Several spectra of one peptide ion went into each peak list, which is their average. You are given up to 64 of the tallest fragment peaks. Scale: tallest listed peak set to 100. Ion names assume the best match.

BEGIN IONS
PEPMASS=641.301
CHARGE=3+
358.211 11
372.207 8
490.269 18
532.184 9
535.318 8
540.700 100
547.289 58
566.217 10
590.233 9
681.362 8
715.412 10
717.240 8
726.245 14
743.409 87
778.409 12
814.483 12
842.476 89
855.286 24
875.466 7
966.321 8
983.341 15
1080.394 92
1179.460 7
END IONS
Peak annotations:
540.700,y9++
1080.394,y9
842.476,b9
743.409,b8
547.289,b6
855.286,y7
490.269,b5
983.341,y8
726.245,y6
814.483,a9
715.412,a8
566.217,y5
532.184,y9-NH3++
590.233,y10++
717.240,int. PQEC(cam)SD
535.318,int. PAIGPV
966.321,y8-NH3
372.207,b8++
1179.460,y10
Putative IDs: {"HAPAIGPVVPQEC(cam)SDC(cam)GK": "90%"}
Formula: C80H128N24O27S2 | Calculated monoisotopic mass: 1920.8822 Da

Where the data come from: Source species: Zea mays. Fragmentation type: CID.